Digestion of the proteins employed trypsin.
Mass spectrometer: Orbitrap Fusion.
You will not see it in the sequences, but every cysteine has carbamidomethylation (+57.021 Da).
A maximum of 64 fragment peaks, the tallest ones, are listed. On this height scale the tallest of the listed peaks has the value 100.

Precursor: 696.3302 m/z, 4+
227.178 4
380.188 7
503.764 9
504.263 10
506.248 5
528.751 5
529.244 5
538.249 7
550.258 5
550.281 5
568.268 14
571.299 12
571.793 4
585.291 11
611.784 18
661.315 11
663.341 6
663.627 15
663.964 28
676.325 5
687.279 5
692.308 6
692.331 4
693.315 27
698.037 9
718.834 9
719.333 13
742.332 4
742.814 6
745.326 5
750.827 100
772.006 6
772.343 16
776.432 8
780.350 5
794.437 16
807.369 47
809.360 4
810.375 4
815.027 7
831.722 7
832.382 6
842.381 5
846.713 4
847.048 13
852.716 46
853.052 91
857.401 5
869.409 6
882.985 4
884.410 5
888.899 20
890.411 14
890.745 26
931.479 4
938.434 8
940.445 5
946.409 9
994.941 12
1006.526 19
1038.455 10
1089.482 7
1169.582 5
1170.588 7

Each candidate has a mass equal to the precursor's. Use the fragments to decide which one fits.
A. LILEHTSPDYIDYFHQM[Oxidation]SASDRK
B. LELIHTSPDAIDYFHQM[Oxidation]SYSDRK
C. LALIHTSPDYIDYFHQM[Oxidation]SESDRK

LILEHTSPDYIDYFHQM[Oxidation]SASDRK (A).

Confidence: 99%
Labelled peaks: {"380.188": "int LEH", "503.764": "b9(2+)", "504.263": "b9(2+) M+1", "506.248": "y9-64(2+)", "529.244": "y9-18(2+)", "538.249": "y9(2+)", "585.291": "b10(2+)", "611.784": "y10(2+)", "661.315": "y11-64(2+)", "663.341": "y6", "663.627": "y16(3+)", "663.964": "y16(3+) M+1", "693.315": "y11(2+)", "750.827": "y12(2+)", "772.006": "y19(3+)", "776.432": "b7-18", "794.437": "b7", "807.369": "y13(2+)", "810.375": "y7", "815.027": "y20(3+)", "852.716": "y21(3+)", "853.052": "y21(3+) M+1", "888.899": "y14(2+)", "890.411": "y22(3+)", "890.745": "y22(3+) M+1", "938.434": "y8", "946.409": "y15(2+)", "994.941": "y16(2+)", "1006.526": "b9", "1038.455": "y17(2+)", "1169.582": "b10", "1170.588": "b10 M+1"}